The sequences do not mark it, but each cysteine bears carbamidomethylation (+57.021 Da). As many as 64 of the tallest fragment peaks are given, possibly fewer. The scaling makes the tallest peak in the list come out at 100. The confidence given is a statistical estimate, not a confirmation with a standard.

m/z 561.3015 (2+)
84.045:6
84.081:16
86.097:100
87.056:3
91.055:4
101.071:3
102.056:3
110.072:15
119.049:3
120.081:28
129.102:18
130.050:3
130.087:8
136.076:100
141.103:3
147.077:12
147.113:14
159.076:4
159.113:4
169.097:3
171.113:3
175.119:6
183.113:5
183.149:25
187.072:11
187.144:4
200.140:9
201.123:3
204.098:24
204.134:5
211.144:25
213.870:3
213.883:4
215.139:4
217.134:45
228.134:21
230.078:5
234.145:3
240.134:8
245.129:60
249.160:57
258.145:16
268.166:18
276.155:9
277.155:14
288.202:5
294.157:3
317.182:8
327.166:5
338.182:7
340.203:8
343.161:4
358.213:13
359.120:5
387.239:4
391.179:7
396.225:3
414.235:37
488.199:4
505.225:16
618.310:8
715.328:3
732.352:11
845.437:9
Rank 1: LYLNINDEK
How sure: probable
Cleavage: one end was not made by the enzyme
Order not fixed by the main ion series: L1-Y2
Fragment matches: 136.08 is imm Y, 86.10 is imm L/I, 249.16 is a2, 228.13 is internal LN, 129.10 is y1-18, 505.23 is y4, 258.15 is y2-18, 84.08 is imm K-17, 147.11 is y1, 277.16 is b2, 732.35 is y6, 845.44 is y7, 276.16 is y2, 200.14 is internal LN-28, 618.31 is y5, 130.09 is y1-17, 391.18 is y3, 84.05 is imm E-18, 359.12 is internal NDE, 230.08 is internal ND, 343.16 is internal IND, 488.20 is y4-17, 715.33 is y6-17, 102.06 is imm E, 87.06 is imm N

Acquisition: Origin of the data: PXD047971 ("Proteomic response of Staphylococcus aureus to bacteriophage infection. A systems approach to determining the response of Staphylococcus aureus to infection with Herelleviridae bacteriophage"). The sample material stems from Staphylococcus aureus. Sample details: strain: SA191REV (sequence type 239); material: cells; medium: LB. Cleavage enzyme: trypsin. Instrument for these spectra: Q Exactive HF.